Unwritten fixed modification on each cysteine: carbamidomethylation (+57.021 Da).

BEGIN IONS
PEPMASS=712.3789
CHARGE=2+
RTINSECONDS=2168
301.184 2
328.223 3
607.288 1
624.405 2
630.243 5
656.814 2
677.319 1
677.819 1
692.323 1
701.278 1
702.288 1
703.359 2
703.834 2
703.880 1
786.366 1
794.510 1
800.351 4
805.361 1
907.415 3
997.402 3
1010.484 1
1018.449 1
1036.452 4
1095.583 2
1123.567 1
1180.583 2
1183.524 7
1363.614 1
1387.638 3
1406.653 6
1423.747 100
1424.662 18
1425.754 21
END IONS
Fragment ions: [(301.184, "y3"), (624.405, "y6"), (794.510, "y8"), (1095.583, "y11"), (630.243, "b6"), (701.278, "b7"), (800.351, "b8"), (1010.484, "b10"), (1123.567, "b11"), (1180.583, "b12"), (703.359, "precursor-H2O++"), (1423.747, "precursor")]
Best hit: GDRGEDAVPIIGPK
Confidence: fairly confident
PTMs: none | Monoisotopic mass: 1422.7467 Da | Error: -2.4 ppm | Cleavages seen: 7 of 13 | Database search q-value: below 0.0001 | From protein: Complement C1q subcomponent subunit B (c1qb, A0A6P6M3M9) | Precursor neutral mass: 1422.743 Da | Order not shown by the fragments: G1-R3, G4-D6, P9-I10, P13-K14

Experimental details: Proteins were proteolysed with trypsin. Recorded on timsTOF Pro.